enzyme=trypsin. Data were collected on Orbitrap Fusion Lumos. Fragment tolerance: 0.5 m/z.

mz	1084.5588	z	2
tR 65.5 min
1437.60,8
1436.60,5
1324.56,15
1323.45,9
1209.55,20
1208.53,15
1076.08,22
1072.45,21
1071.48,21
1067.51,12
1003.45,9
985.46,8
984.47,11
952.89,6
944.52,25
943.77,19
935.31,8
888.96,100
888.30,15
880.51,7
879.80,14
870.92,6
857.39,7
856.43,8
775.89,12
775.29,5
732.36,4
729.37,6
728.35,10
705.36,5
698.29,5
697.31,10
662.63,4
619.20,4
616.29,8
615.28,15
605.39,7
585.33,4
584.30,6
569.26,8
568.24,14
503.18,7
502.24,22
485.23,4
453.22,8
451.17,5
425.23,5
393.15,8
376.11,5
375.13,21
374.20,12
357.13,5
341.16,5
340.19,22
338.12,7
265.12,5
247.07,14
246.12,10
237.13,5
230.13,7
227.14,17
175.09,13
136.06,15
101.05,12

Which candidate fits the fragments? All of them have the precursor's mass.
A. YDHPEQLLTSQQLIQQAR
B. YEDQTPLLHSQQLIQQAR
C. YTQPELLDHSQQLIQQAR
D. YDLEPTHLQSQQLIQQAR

C = YTQPELLDHSQQLIQQAR. Counting the matched b and y ions gives 10 for A, 12 for B, 21 for C and 12 for D.

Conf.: 99%
Marked peaks:
  888.96 y15++ or b15-H2O++
  502.24 y4
  1071.48 y9
  375.13 b3-H2O
  1208.53 y10
  615.28 y5
  247.07 b2-H2O
  175.09 y1
  775.89 y13++
  374.20 y3
  984.47 y8
  728.35 y6
  246.12 y2
  1003.45 y17++
  393.15 b3
  985.46 y8 iso1
  856.43 y7
  503.18 y4 iso1
  729.37 y6 iso1
  265.12 b2
  237.13 a2
  357.13 y3-NH3
  1436.60 y12
  485.23 y4-NH3
  619.20 b5
  732.36 b6